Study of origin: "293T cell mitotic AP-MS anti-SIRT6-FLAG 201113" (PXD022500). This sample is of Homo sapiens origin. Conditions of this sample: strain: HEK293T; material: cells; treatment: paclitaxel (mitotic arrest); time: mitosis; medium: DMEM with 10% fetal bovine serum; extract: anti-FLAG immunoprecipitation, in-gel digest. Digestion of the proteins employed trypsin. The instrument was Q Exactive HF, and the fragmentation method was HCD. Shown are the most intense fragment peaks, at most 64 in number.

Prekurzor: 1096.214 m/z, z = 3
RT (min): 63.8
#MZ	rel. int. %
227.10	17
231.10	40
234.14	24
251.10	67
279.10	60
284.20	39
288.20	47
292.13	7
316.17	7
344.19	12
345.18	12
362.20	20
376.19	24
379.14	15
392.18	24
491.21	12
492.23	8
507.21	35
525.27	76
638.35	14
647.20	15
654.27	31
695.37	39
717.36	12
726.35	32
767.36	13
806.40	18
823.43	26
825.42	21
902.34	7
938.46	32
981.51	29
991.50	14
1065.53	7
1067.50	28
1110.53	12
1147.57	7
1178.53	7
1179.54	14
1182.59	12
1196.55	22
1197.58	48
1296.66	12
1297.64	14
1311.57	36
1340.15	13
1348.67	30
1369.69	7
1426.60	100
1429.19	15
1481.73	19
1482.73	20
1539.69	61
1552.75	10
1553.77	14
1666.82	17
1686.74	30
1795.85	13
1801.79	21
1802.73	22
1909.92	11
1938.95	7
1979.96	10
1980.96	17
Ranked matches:
1. LVAFC(+57.02)PFASSQVALENANAVSEGVVH(+57.02)EDLR	less likely
2. LVAFC(+57.02)PFASSQVALENANAVSEGVVHED(+57.02)LR	less likely
3. LVAFC(+57.02)PFASSQVALENANAVSEGVVHE(+57.02)DLR	less likely
The site of the modification is ambiguous.
Fragment matches (top candidate): y2 288.20, y5 726.35, y6 825.42, y8 981.51, y10 1197.58, y11 1296.66, y13 1481.73, y14 1552.75, y15 1666.82, y16 1795.85, y18 1979.96, y21²⁺ 1147.57, y25²⁺ 1348.67, b3 284.20, y22-NH3²⁺ 1182.59, y25-NH3²⁺ 1340.15, internal PFA 316.17, internal AFC(+57.02) 379.14, y13 iso1 1482.73, y18 iso1 1980.96